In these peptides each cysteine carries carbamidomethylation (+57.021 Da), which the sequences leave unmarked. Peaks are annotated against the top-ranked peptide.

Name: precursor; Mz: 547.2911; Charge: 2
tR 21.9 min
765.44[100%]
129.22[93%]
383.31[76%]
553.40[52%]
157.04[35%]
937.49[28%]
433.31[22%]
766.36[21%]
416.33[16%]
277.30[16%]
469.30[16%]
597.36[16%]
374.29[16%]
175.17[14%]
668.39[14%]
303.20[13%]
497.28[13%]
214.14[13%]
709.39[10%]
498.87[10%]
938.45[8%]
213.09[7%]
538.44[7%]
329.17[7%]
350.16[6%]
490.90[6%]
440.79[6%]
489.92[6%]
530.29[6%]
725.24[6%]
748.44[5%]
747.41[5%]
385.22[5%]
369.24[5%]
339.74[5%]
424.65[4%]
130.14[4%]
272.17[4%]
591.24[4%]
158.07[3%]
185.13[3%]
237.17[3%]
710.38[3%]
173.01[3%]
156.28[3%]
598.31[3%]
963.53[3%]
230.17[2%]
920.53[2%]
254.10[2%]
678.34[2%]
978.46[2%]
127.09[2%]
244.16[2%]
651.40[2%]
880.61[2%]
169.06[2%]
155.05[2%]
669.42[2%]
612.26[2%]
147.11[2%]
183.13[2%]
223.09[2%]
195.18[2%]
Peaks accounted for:
mz,ion
272.17,y(2)
369.24,y(3)
497.28,y(4)
709.39,y(6)
433.31,y(7)++
490.90,y(8)++
385.22,b(3)
597.36,b(5)
725.24,b(6)
254.10,y(2)-H2O
963.53,y(8)-NH3
538.44,prec-H2O++
598.31,b(5) iso1
710.38,y(6) iso1
Call: LDRPDQPRP
Est. probability: 0.90
Alternatives: RGDIYTAAAR 0.05
The evidence is split between these peptides.
Elemental formula: C46H76N16O15; Calculated mass: 1092.5676 Da; Intensity explained: 14%; Order not fixed by the main ion series: P4-D5, R8-P9

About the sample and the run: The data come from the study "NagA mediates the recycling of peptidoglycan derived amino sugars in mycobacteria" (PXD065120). Sample species: Mycolicibacterium smegmatis. Sample details: material: whole cells; medium: Middlebrook 7H9; time: mid-exponential phase (OD600 0.8); genotype: nagA deletion mutant. Proteins were digested with trypsin. Data acquired on Orbitrap Fusion. Fragment m/z values are accurate only to about 0.5.